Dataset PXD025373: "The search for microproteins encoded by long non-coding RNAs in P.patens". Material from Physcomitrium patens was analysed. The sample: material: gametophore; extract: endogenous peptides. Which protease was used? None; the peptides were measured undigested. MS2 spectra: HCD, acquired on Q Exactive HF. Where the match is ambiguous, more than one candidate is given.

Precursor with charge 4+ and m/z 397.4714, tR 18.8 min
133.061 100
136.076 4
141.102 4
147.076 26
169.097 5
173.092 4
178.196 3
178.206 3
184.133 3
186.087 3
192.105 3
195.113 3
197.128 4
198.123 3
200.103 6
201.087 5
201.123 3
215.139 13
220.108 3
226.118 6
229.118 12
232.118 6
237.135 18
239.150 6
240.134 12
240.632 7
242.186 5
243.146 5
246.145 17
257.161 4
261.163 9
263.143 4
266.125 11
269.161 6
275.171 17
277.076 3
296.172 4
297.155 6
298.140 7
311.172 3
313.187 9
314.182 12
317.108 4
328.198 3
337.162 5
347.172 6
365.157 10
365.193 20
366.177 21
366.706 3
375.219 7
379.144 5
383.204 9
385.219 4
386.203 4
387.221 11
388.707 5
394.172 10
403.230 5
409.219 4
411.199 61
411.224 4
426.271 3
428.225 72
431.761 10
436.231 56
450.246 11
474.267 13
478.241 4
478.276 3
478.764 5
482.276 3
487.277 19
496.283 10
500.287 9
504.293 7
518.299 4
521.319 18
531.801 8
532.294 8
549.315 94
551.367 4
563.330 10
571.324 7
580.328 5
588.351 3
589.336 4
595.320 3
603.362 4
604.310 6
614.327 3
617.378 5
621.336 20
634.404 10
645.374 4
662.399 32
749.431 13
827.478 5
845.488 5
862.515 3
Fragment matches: {"147.076": "y1", "226.118": "b2-NH3", "243.146": "b2", "257.161": "y2-H2O", "263.143": "b5(2+)", "275.171": "y2", "296.172": "b3-H2O", "297.155": "b3-NH3", "298.140": "int PAE", "311.172": "y5(2+)", "314.182": "b3", "328.198": "int AQK", "347.172": "int FAQ", "366.706": "y6-NH3(2+)", "375.219": "y6(2+)", "385.219": "y3-H2O", "386.203": "y3-NH3", "387.221": "y10(3+)", "403.230": "y3", "411.199": "b4-NH3", "411.224": "int PAEL", "428.225": "b4", "431.761": "y7(2+)", "474.267": "y4", "487.277": "y8-H2O(2+)", "496.283": "y8(2+)", "518.299": "int ELKF", "531.801": "y9(2+)", "571.324": "y10-H2O(2+)", "580.328": "y10(2+)", "604.310": "y5-NH3", "621.336": "y5", "749.431": "y6", "845.488": "y7-NH3", "862.515": "y7"}
Proposed sequence: KNANPAELKFAQKQ (0.99)
Intensity explained: 36%
Bonds covered: 12 of 13
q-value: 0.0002
Measured neutral mass: 1585.856 Da